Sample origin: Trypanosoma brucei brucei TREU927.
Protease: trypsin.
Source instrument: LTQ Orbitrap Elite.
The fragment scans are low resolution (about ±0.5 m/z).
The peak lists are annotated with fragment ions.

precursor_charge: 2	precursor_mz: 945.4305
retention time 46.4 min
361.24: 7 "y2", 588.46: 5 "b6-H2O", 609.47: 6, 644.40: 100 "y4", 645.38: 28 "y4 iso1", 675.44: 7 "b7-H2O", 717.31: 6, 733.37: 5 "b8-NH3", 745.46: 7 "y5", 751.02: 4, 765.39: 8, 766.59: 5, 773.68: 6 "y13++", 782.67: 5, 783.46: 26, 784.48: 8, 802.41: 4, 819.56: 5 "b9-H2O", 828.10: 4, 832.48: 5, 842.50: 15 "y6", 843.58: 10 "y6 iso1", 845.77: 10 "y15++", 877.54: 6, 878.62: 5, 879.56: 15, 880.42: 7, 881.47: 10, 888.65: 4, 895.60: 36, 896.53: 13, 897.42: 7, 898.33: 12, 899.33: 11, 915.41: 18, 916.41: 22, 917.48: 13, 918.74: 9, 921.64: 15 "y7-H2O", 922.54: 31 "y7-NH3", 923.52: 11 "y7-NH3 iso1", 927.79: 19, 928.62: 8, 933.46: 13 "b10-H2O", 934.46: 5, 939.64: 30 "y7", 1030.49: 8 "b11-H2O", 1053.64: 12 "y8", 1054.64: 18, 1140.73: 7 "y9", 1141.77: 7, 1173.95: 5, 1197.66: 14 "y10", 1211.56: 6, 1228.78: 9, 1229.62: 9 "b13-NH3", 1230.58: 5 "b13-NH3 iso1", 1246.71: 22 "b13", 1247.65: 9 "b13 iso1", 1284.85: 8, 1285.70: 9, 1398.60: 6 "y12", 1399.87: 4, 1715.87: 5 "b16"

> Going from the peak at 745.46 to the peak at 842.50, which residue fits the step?
The gap is 97.04, which matches proline (P), residue mass 97.05.

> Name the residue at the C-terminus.
The residue is arginine (R).

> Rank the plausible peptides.
EAGSFNSGSNPPTPWWR [99%]

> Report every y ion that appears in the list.
y2, y4, y5, y6, y7, y8, y9, y10, y12, y13 and y15.